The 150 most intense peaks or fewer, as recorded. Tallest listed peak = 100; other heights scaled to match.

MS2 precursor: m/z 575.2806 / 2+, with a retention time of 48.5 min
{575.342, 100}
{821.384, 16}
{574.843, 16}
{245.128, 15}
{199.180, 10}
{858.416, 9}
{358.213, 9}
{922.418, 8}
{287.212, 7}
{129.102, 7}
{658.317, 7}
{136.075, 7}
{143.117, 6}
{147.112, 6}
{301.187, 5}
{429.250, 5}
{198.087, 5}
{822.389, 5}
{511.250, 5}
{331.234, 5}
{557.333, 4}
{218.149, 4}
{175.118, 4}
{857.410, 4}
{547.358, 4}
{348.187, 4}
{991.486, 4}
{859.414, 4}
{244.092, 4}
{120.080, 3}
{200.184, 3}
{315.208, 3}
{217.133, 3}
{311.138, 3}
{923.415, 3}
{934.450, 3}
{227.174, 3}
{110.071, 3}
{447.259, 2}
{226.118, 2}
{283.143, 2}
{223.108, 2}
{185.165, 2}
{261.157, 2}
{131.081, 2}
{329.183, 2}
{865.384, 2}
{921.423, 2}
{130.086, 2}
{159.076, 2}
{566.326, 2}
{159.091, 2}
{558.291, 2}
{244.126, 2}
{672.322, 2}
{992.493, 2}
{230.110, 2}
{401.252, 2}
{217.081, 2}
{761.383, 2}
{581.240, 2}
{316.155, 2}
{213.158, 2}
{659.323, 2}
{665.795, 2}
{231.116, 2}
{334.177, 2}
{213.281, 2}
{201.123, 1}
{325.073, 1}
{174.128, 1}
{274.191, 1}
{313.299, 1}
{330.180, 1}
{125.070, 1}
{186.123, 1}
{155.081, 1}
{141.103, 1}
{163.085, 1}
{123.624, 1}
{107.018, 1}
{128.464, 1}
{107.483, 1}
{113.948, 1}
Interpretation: ASGIYFYSNK
Match confidence: very strong
Mods: none | Theoretical neutral mass: 1148.5502 Da | Share of listed intensity explained: 23% | Bond coverage: 7 of 9 | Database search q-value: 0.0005 | Protein match: AarF domain-containing protein kinase 1 (ADCK1, Q86TW2) | Location: 18-27 | Organism: Homo sapiens | Observed mass: 1148.547 Da | Termini: one end was not made by the enzyme | Order taken from the database: A1-S2, G3-I4
Fragment matches:
y1+ 147.112
y2+ 261.157
y3+ 348.187
y4+ 511.250
y5+ 658.317
y6+ 821.384
y8+ 991.486
b2+ 159.076
b4+ 329.183
y1-H2O+ 129.102
y1-NH3+ 130.086
y2-NH3+ 244.126
y3-H2O+ 330.180
b3-H2O+ 198.087
a2+ 131.081
a4+ 301.187
int. GIY 334.177
F immonium 120.080
Y immonium 136.075
y5+ iso1 659.323
y6+ iso1 822.389
y8+ iso1 992.493

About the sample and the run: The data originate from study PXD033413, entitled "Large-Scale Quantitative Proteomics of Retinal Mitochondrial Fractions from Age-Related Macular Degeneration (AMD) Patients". Organism: Homo sapiens. Peptides were produced with trypsin as the protease. For these measurements the instrument was Orbitrap Fusion Lumos.